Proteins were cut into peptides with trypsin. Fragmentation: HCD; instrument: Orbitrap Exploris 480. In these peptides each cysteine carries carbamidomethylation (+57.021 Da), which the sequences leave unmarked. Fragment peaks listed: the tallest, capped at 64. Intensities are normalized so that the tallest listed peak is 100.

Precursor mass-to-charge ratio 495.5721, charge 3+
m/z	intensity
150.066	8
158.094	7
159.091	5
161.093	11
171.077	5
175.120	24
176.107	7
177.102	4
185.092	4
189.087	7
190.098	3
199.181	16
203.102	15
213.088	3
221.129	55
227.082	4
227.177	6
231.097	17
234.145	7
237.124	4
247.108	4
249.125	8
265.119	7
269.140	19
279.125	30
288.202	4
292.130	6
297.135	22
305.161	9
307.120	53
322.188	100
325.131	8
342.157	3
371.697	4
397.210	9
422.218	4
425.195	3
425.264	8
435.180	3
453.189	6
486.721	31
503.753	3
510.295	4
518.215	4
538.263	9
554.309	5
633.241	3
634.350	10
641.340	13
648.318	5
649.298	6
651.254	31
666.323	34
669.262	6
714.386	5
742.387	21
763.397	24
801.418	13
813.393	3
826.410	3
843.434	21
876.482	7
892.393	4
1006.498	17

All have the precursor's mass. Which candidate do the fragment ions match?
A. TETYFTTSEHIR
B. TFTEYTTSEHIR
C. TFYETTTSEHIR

It's B: TFTEYTTSEHIR.

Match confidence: very strong, 99%
Interpreted peaks: y(1)-NH3 (158.09), y(1) (175.12), a(2) (221.13), b(2) (249.13), y(4)-NH3^2 (269.14), y(2) (288.20), y(6)^2 (371.70), y(7)^2 (422.22), y(3) (425.26), y(8)^2 (503.75), y(4) (554.31), y(5) (641.34), y(6) (742.39), y(7)-NH3 (826.41), y(7) (843.43), y(8) (1006.50)
Another precursor seems to contribute: STSGFIYSK, 2+, precursor 495.25. Ions: b(2) (189.09), y(2) (234.15), y(3) (397.21), y(4) (510.30), y(6) (714.39), y(7) (801.42)